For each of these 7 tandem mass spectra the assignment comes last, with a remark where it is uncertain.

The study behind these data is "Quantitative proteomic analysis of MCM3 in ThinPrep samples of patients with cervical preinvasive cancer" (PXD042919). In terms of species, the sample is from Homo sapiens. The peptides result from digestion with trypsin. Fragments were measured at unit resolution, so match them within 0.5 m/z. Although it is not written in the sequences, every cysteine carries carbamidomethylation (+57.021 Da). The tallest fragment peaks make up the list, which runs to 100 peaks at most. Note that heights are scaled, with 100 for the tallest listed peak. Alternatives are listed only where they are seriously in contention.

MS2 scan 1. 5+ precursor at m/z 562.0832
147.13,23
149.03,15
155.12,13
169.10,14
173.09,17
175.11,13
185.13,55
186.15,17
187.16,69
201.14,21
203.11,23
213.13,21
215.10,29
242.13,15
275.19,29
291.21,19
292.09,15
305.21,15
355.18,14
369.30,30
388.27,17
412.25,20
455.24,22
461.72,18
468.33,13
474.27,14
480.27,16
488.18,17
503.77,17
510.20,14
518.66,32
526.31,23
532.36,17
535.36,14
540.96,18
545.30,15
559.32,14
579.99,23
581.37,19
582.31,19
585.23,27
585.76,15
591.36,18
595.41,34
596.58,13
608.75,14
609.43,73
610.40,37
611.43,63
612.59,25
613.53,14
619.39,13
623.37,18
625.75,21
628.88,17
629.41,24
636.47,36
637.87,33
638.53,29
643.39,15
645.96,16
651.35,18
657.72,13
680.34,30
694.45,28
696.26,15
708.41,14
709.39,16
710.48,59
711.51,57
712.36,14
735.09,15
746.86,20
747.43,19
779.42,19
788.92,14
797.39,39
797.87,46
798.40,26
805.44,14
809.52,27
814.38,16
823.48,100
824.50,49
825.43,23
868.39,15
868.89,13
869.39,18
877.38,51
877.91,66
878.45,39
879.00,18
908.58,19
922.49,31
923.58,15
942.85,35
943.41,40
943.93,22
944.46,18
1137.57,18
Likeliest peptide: LVRPE(+14.02)VDVMCTAFHDNEE(+14.02)TFLKK
Certainty: 50%
Could also be: LVRPE(+14.02)VDVMCTAFHDNE(+14.02)ETFLKK, probability 25%; something unlisted, probability 25%
Explained peaks for the leading candidate: 823.48 -> b7, 609.43 -> b5, 877.91 -> y14++, 185.13 -> a2 or b3++, 824.50 -> b7 isotope, 797.87 -> y13++, 943.41 -> y15++, 610.40 -> b5 isotope, 636.47 -> y5, 637.87 -> y10++, 922.49 -> b8, 369.30 -> b3, 275.19 -> y2, 147.13 -> y1, 213.13 -> b2, 746.86 -> y12++, 412.25 -> b7++, 581.37 -> a5, 779.42 -> y6, 908.58 -> y7, 1137.57 -> y9, 591.36 -> b5-H2O, 388.27 -> y3, 923.58 -> b8 isotope, 305.21 -> b5++, 708.41 -> b6, 535.36 -> y4, 805.44 -> b7-H2O, 619.39 -> y5-NH3

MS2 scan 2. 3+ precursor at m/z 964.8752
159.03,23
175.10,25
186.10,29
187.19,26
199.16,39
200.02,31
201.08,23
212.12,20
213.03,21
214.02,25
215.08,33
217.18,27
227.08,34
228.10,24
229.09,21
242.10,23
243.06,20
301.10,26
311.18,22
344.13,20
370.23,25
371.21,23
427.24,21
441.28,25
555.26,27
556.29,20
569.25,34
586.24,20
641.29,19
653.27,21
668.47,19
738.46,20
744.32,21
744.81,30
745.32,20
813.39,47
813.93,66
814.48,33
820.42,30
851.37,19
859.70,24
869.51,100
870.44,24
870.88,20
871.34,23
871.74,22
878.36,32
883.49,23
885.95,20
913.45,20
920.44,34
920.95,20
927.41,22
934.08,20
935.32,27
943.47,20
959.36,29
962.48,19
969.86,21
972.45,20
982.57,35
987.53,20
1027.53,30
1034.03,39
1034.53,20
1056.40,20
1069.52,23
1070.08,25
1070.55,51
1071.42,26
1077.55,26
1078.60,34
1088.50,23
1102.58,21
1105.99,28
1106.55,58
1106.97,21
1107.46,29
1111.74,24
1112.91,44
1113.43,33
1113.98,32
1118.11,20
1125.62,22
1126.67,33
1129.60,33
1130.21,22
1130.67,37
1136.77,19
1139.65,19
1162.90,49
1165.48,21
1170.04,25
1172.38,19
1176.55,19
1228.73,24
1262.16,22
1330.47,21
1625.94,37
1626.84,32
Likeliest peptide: no peptide assigned

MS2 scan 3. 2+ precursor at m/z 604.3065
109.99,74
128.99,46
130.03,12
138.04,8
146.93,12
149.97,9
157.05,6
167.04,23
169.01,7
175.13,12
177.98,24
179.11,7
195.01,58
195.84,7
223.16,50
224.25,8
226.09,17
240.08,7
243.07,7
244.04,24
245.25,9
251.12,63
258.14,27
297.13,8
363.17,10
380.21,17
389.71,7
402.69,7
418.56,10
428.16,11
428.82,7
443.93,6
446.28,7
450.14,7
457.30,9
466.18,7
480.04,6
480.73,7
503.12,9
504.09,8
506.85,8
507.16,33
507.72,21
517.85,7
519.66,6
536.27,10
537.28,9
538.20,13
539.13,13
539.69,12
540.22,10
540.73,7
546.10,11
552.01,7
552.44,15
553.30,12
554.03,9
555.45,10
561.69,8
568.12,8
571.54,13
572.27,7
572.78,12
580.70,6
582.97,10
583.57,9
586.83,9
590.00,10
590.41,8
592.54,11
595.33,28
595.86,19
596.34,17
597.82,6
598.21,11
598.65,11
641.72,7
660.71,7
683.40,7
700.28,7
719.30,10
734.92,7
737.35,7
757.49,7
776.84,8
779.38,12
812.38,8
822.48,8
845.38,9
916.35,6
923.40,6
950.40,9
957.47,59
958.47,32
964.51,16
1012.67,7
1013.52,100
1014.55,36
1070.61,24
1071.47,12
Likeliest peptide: HLEQQE(+14.02)GQPK
Certainty: 90%
Monoisotopic mass: 1206.5993 Da
Species: Homo sapiens
Explained peaks: 251.12 -> b2, 957.47 -> y8, 223.16 -> a2, 958.47 -> y8 isotope, 595.33 -> parent-H2O++, 244.04 -> y2, 1070.61 -> y9, 226.09 -> y2-H2O, 380.21 -> b3, 964.51 -> b8, 1071.47 -> y9 isotope, 779.38 -> b6, 572.27 -> y5, 683.40 -> y6-NH3, 700.28 -> y6

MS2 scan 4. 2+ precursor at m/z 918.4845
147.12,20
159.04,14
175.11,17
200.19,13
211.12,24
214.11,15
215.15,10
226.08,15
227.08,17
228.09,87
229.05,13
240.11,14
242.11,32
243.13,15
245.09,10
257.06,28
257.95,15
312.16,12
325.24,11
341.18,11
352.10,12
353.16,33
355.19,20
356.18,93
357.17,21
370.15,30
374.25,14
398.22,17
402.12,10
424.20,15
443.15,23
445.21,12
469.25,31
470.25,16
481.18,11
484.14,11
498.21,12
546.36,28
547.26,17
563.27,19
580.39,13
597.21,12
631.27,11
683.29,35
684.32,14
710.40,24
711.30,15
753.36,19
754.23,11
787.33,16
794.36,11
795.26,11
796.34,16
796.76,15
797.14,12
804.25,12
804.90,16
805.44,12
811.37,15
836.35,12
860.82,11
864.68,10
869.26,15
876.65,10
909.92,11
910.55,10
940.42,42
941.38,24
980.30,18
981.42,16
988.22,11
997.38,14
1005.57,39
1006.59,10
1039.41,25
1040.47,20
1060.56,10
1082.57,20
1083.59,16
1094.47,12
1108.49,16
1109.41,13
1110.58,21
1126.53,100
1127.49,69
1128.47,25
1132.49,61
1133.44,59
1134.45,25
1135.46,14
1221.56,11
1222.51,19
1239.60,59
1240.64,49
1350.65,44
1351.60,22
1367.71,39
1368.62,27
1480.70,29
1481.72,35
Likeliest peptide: unknown

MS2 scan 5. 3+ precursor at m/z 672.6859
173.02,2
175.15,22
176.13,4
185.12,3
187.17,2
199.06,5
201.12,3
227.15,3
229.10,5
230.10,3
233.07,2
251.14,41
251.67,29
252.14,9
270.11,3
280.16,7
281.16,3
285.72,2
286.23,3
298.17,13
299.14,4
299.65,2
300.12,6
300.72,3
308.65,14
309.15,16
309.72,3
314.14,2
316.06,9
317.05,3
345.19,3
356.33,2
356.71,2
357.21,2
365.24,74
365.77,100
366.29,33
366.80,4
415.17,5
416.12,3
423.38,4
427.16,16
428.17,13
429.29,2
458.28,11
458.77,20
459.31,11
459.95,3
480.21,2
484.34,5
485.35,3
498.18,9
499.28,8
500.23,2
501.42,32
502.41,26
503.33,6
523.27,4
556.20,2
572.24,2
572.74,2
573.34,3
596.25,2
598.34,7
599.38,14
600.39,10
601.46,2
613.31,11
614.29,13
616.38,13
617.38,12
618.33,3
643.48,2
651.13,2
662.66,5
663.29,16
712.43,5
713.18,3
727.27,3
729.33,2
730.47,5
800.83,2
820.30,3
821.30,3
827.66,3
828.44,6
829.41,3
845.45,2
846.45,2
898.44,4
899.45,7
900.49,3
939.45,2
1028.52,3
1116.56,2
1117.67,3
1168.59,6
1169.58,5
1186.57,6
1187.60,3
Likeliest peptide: VSLQMATSPSNGNILNSVAI
Certainty: 90%
Monoisotopic mass: 2015.0357 Da
Species: Homo sapiens
Explained peaks: 501.42 -> b10++, 599.38 -> y6-NH3, 616.38 -> y6, 613.31 -> b6-NH3, 458.28 -> b9++, 598.34 -> y6-H2O, 300.12 -> b3, 1116.56 -> b11, 187.17 -> b2

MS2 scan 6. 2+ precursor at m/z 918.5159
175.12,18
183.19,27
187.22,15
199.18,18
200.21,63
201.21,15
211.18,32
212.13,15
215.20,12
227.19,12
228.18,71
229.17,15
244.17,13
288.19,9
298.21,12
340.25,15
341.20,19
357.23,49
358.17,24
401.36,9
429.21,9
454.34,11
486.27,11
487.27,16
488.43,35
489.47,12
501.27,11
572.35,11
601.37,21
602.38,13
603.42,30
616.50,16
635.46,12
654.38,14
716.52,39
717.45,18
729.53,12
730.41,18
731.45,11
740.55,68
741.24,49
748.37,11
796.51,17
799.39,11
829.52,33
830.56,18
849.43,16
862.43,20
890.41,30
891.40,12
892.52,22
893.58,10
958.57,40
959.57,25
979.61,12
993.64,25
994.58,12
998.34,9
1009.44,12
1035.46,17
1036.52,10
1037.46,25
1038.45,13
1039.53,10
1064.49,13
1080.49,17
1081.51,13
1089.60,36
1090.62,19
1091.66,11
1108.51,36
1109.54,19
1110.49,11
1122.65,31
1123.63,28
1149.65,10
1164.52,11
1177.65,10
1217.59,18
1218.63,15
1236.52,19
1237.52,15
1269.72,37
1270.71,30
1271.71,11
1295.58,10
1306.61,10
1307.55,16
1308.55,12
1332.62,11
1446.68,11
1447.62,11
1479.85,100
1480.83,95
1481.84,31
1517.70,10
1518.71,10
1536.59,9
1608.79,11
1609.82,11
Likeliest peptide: NLEPLFETYLSVLR(+14.02)K
Certainty: 80%
Could also be: something unlisted, probability 20%
Explained peaks: 1479.85 -> y12, 1480.83 -> y12 isotope, 228.18 -> b2, 740.55 -> y12++, 200.21 -> a2, 357.23 -> b3, 1269.72 -> y10, 1089.60 -> b9-H2O, 488.43 -> y8-H2O++, 211.18 -> b2-NH3, 1122.65 -> y9, 1270.71 -> y10 isotope, 1123.63 -> y9 isotope, 993.64 -> y8, 892.52 -> y7, 1090.62 -> b9-H2O isotope, 616.50 -> y5, 340.25 -> b3-NH3, 729.53 -> y6, 635.46 -> y10++, 994.58 -> y8 isotope, 1609.82 -> y13 isotope, 1608.79 -> y13, 454.34 -> b4, 893.58 -> y7 isotope

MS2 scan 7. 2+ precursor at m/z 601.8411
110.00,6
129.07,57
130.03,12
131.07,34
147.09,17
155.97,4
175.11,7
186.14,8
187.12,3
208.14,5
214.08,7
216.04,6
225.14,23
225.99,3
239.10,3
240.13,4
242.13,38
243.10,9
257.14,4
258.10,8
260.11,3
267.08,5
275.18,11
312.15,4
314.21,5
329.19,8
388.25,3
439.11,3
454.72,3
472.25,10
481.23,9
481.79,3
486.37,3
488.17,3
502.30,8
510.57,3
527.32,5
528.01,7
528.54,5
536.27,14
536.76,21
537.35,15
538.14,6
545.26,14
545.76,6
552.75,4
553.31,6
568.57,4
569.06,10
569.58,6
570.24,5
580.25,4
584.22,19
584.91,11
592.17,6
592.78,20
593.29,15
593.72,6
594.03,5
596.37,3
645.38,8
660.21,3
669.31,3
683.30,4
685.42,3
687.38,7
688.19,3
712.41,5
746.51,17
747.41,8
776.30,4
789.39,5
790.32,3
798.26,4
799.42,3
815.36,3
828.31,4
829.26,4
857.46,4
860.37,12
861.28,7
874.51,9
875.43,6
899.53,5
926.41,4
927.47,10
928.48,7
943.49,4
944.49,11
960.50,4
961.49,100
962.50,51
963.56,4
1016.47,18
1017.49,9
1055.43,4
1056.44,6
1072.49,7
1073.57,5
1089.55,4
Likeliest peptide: LQSQTE(+14.02)NLKK
Certainty: 90%
Monoisotopic mass: 1201.6667 Da
Species: Homo sapiens
Explained peaks: 961.49 -> y8, 129.07 -> y1-H2O, 962.50 -> y8 isotope, 242.13 -> b2, 225.14 -> b2-NH3, 592.78 -> parent-H2O++, 147.09 -> y1, 746.51 -> y6, 545.26 -> y9++, 536.27 -> y9-H2O++, 275.18 -> y2, 944.49 -> y8-NH3, 472.25 -> y8-H2O++, 874.51 -> y7, 481.23 -> y8++, 258.10 -> y2-NH3, 747.41 -> y6 isotope, 502.30 -> y4, 645.38 -> y5, 329.19 -> b3, 928.48 -> b8, 214.08 -> a2, 875.43 -> y7 isotope, 943.49 -> y8-H2O, 857.46 -> y7-NH3, 257.14 -> y2-H2O, 312.15 -> b3-NH3, 798.26 -> b7-NH3, 683.30 -> b6-H2O, 1089.55 -> y9, 815.36 -> b7, 388.25 -> y3